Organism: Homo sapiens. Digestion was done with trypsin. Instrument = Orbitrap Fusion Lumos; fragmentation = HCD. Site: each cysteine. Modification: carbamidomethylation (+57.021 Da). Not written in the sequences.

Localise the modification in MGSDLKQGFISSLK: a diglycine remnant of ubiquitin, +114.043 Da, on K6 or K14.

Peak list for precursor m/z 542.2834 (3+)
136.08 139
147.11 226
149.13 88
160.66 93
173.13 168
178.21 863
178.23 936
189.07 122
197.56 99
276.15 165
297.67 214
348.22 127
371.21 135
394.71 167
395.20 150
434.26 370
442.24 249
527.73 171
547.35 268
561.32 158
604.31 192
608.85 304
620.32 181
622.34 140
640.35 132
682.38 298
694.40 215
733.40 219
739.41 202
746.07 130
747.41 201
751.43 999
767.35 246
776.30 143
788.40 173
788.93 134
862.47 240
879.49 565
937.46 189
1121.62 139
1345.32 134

Ion evidence (y4 at 434.26, y7 at 751.43 and y8 at 879.49) fits K6, not K14. K6 bears the modification, and the peptide is MGSDLK[GG]QGFISSLK.

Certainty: 99%
Fragment matches: {"147.11": "y1", "189.07": "b2", "434.26": "y4", "547.35": "y5", "561.32": "y9²⁺", "747.41": "y13²⁺", "751.43": "y7", "862.47": "y8-NH3", "879.49": "y8"}